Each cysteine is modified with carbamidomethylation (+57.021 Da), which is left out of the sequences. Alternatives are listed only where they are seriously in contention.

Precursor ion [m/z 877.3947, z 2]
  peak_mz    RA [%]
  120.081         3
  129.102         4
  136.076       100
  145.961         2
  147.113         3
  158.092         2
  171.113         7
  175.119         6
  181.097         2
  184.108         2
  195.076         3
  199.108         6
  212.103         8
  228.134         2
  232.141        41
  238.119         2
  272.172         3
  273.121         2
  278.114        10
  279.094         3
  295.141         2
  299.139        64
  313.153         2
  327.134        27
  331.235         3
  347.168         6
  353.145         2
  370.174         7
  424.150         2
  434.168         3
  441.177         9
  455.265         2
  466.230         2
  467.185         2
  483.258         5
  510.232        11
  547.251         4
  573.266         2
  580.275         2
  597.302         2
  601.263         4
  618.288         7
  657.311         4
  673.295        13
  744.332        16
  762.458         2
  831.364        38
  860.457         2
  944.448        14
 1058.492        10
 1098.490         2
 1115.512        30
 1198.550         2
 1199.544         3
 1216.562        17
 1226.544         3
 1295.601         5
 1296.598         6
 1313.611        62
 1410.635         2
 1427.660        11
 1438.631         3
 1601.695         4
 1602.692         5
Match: YYNPTGNLSAYYDGR
Estimated confidence: confident, 99%
Formula: C79H108N20O26; Precursor mass error: +0.3 ppm; Explained intensity: 88%; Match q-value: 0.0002
Ions assigned: 136.076 -> imm(Y), 299.139 -> a2, 1313.611 -> y12, 232.141 -> y2, 831.364 -> y7, 1115.512 -> y10, 327.134 -> b2, 1216.562 -> y11, 744.332 -> y6, 944.448 -> y8, 673.295 -> y5, 1427.660 -> y13, 510.232 -> y4, 1058.492 -> y9, 278.114 -> int. YN, 441.177 -> b3, 212.103 -> int. NP, 171.113 -> int. PT-CO, 370.174 -> int. NPTG, 347.168 -> y3, 199.108 -> int. PT, 175.119 -> y1, 1296.598 -> y12-NH3, 483.258 -> int. PTGNL, 1295.601 -> y12-H2O, 657.311 -> y12++, 1226.544 -> b11-H2O, 1199.544 -> y11-NH3, 1410.635 -> y13-NH3, 184.108 -> int. NP-CO, 1098.490 -> y10-NH3, 228.134 -> int. NL, 424.150 -> b3-NH3, 273.121 -> int. TGN, 181.097 -> int. PT-H2O, 313.153 -> int. NPT, 1198.550 -> y11-H2O, 295.141 -> int. NPT-H2O, 158.092 -> y1-NH3

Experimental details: Proteins were proteolysed with trypsin. Recorded with HCD fragmentation (instrument: Q Exactive HF).